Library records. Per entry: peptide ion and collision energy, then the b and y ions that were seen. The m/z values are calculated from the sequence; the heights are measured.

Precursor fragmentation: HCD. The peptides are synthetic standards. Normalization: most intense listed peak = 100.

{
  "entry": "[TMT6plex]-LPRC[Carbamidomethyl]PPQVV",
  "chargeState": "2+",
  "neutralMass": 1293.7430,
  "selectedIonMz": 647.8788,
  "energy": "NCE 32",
  "ms2": [[118.086, 2.0, "y(1)"], [217.155, 10.0, "y(2)"], [343.254, 67.0, "b(1)"], [378.723, 10.0, "b(4)^2+"], [427.249, 6.0, "b(5)^2+"], [440.307, 1.0, "b(2)"], [442.266, 5.0, "y(4)"], [475.776, 16.0, "b(6)^2+"], [476.755, 2.0, "y(8)^2+"], [539.319, 43.0, "y(5)"], [539.805, 100.0, "b(7)^2+"], [589.339, 78.0, "b(8)^2+"], [596.408, 9.0, "b(3)"], [699.349, 4.0, "y(6)"], [756.439, 8.0, "b(4)"], [952.503, 65.0, "y(8)"], [1078.603, 11.0, "b(7)"]]
}

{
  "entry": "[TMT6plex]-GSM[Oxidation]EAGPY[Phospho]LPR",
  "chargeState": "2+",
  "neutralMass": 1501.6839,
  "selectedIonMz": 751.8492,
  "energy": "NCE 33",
  "ms2": [[175.119, 49.0, "y(1)"], [272.172, 100.0, "y(2)"], [287.192, 34.0, "b(1)"], [374.224, 35.0, "b(2)"], [385.256, 20.0, "y(3)"], [521.259, 14.0, "b(3)"], [650.302, 44.0, "b(4)"], [721.339, 52.0, "b(5)"], [725.338, 30.0, "y(5)"], [778.360, 35.0, "b(6)"], [782.360, 70.0, "y(6)"], [853.397, 56.0, "y(7)"], [982.439, 7.0, "y(8)"], [1118.443, 11.0, "b(8)"], [1129.475, 2.0, "y(9)"], [1216.507, 4.0, "y(10)"], [1231.527, 22.0, "b(9)"], [1328.579, 6.0, "b(10)"]]
}

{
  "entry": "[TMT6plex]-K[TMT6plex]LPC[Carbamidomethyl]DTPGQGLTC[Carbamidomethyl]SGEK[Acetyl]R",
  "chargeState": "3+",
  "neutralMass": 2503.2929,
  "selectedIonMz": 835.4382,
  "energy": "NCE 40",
  "ms2": [[175.119, 18.0, "y(1)"], [294.218, 18.0, "b(1)^2+"], [345.224, 25.0, "y(2)"], [350.760, 13.0, "b(2)^2+"], [399.286, 4.0, "b(3)^2+"], [531.289, 9.0, "y(4)"], [536.815, 100.0, "b(5)^2+"], [587.339, 7.0, "b(6)^2+"], [587.428, 35.0, "b(1)"], [618.321, 13.0, "y(5)"], [664.376, 8.0, "b(8)^2+"], [700.512, 13.0, "b(2)"], [756.916, 9.0, "b(10)^2+"], [778.351, 10.0, "y(6)"], [879.399, 17.0, "y(7)"], [992.483, 5.0, "y(8)"], [1049.504, 16.0, "y(9)"], [1072.623, 21.0, "b(5)"], [1177.563, 4.0, "y(10)"], [1234.584, 9.0, "y(11)"], [1331.637, 21.0, "y(12)"], [1432.685, 8.0, "y(13)"]]
}

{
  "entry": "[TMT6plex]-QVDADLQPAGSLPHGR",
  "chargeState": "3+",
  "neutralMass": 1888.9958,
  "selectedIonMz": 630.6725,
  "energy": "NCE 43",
  "ms2": [[175.119, 14.0, "y(1)"], [232.140, 8.0, "y(2)"], [233.630, 3.0, "y(4)^2+"], [358.229, 36.0, "b(1)"], [369.199, 5.0, "y(3)"], [446.243, 2.0, "y(9)^2+"], [457.297, 16.0, "b(2)"], [466.252, 32.0, "y(4)"], [572.324, 44.0, "b(3)"], [579.336, 4.0, "y(5)"], [643.361, 13.0, "b(4)"], [666.368, 4.0, "y(6)"], [717.360, 1.0, "y(14)^2+"], [723.390, 18.0, "y(7)"], [758.388, 100.0, "b(5)"], [794.427, 15.0, "y(8)"], [871.472, 8.0, "b(6)"], [891.480, 30.0, "y(9)"], [999.531, 3.0, "b(7)"]]
}

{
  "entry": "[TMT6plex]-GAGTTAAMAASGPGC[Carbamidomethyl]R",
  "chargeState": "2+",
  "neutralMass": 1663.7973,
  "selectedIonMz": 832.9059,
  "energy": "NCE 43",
  "ms2": [[175.119, 65.0, "y(1)"], [287.192, 74.0, "b(1)"], [335.150, 9.0, "y(2)"], [358.229, 48.0, "b(2)"], [392.171, 4.0, "y(3)"], [415.250, 41.0, "b(3)"], [489.224, 40.0, "y(4)"], [516.298, 39.0, "b(4)"], [546.245, 35.0, "y(5)"], [617.346, 49.0, "b(5)"], [633.277, 20.0, "y(6)"], [688.383, 65.0, "b(6)"], [704.314, 16.0, "y(7)"], [759.420, 100.0, "b(7)"], [775.352, 18.0, "y(8)"], [890.460, 43.0, "b(8)"], [906.392, 15.0, "y(9)"], [961.497, 29.0, "b(9)"], [977.429, 14.0, "y(10)"], [1032.535, 12.0, "b(10)"], [1048.466, 15.0, "y(11)"], [1119.567, 5.0, "b(11)"], [1149.514, 11.0, "y(12)"], [1176.588, 3.0, "b(12)"], [1250.562, 3.0, "y(13)"], [1307.583, 8.0, "y(14)"], [1378.620, 6.0, "y(15)"], [1490.693, 5.0, "b(15)"]]
}

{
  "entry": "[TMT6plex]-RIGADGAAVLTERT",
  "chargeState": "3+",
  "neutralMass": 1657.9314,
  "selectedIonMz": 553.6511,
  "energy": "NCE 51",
  "ms2": [[120.066, 5.0, "y(1)"], [193.639, 18.0, "b(1)^2+"], [276.167, 25.0, "y(2)"], [278.692, 9.0, "b(3)^2+"], [314.211, 6.0, "b(4)^2+"], [371.724, 100.0, "b(5)^2+"], [386.271, 10.0, "b(1)"], [400.235, 41.0, "b(6)^2+"], [405.209, 26.0, "y(3)"], [435.753, 44.0, "b(7)^2+"], [471.272, 57.0, "b(8)^2+"], [506.257, 24.0, "y(4)"], [520.806, 13.0, "b(9)^2+"], [556.377, 4.0, "b(3)"], [619.341, 27.0, "y(5)"], [627.414, 8.0, "b(4)"], [718.409, 8.0, "y(6)"], [742.441, 27.0, "b(5)"], [789.446, 6.0, "y(7)"], [799.462, 16.0, "b(6)"], [870.500, 18.0, "b(7)"], [917.505, 5.0, "y(9)"], [941.537, 21.0, "b(8)"], [1040.605, 3.0, "b(9)"]]
}

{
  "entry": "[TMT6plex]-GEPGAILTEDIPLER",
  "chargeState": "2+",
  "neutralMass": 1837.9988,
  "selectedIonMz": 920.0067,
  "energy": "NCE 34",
  "ms2": [[175.119, 25.0, "y(1)"], [287.192, 7.0, "b(1)"], [416.234, 67.0, "b(2)"], [417.246, 4.0, "y(3)"], [513.287, 2.0, "b(3)"], [514.298, 22.0, "y(4)"], [570.308, 9.0, "b(4)"], [627.382, 100.0, "y(5)"], [641.346, 20.0, "b(5)"], [742.409, 8.0, "y(6)"], [754.430, 22.0, "b(6)"], [867.514, 11.0, "b(7)"], [871.452, 3.0, "y(7)"], [972.500, 9.0, "y(8)"], [1085.584, 14.0, "y(9)"], [1097.604, 4.0, "b(9)"], [1198.668, 10.0, "y(10)"], [1212.631, 55.0, "b(10)"], [1325.715, 11.0, "b(11)"], [1326.726, 11.0, "y(12)"], [1423.779, 36.0, "y(13)"], [1664.894, 3.0, "b(14)"]]
}